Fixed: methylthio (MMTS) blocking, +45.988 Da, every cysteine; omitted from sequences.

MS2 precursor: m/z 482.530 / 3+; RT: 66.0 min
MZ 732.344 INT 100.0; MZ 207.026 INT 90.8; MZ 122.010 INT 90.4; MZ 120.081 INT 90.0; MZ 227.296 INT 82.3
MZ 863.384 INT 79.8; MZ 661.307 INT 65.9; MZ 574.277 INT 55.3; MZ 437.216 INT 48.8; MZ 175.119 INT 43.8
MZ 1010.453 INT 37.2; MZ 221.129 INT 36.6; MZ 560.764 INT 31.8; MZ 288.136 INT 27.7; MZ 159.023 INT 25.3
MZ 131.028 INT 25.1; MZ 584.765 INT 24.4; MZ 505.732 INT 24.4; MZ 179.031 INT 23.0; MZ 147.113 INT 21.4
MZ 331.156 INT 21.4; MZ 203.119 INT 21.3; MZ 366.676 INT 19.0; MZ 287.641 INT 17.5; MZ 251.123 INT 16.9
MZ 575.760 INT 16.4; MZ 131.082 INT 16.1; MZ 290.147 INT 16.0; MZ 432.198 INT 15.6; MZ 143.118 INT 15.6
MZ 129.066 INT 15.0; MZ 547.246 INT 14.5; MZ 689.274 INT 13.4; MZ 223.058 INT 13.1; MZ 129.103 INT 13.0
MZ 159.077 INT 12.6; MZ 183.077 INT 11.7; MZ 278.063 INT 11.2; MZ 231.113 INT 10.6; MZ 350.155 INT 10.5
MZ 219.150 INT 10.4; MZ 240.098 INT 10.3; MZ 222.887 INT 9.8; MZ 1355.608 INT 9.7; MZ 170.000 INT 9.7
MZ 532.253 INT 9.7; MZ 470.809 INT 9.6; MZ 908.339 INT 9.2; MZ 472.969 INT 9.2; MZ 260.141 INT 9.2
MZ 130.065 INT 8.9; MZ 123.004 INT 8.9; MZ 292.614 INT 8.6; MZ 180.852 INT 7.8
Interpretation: CGAGTFMASHFDR (0.99)
Modifications: only the fixed ones | Molecular formula: C60H88N18O18S3 | Monoisotopic mass: 1444.5686 Da | Matched intensity: 66% | Measured neutral mass: 1444.568 Da
Labelled peaks:
* 120.081 = immonium F
* 122.010 = a1
* 129.066 = internal GA
* 131.082 = internal GT-CO
* 159.077 = internal GT
* 175.119 = y1
* 179.031 = a2
* 207.026 = b2
* 278.063 = b3
* 287.641 = y4²⁺
* 290.147 = y2
* 331.156 = y5²⁺
* 350.155 = internal FMA
* 366.676 = y6²⁺
* 432.198 = y7²⁺
* 437.216 = y3
* 505.732 = y8²⁺
* 547.246 = y9-H2O²⁺
* 574.277 = y4
* 575.760 = y10-H2O²⁺
* 584.765 = y10²⁺
* 661.307 = y5
* 732.344 = y6
* 863.384 = y7
* 1010.453 = y8

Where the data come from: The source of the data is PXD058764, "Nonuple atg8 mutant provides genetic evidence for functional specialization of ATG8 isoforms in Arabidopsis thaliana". Origin (species): Arabidopsis thaliana. Sample details: strain: Col-0; material: seedlings, 7-day-old; extract: streptavidin pull-down of biotinylated proteins, on-bead trypsin digest. The peptides result from digestion with trypsin. Instrument = Orbitrap Exploris 480; fragmentation = HCD.